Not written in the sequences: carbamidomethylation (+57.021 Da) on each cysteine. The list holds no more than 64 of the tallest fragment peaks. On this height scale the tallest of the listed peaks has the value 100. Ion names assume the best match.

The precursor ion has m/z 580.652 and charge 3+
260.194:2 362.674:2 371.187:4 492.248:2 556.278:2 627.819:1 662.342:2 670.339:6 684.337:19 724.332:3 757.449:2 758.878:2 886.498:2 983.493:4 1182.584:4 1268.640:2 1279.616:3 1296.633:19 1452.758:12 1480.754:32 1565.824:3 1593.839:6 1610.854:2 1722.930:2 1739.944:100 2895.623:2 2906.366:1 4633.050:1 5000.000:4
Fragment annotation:
260.194,y2
362.674,b6-NH3++
371.187,b6++
492.248,b8++
556.278,b9++
662.342,y12-NH3++
684.337,b12++
724.332,b6-NH3
757.449,y7
886.498,y8
983.493,b8
1182.584,b10
1268.640,a11
1279.616,b11-NH3
1296.633,b11
1452.758,a13
1480.754,b13
1593.839,b14
1739.944,prec
Top candidate: SRRPEDLEQANALIK (99%)
Mods: none
Calculated mass: 1738.9326 Da
Matched intensity: 90%
Bonds covered: 9 of 14
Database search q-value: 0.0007
Observed mass: 1738.934 Da

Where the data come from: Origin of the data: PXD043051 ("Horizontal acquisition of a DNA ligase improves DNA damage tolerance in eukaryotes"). Sample species: Adineta vaga. Experimental condition: material: whole animal soluble protein extract. Cleaved with trypsin. Tandem mass spectra were obtained on timsTOF Pro.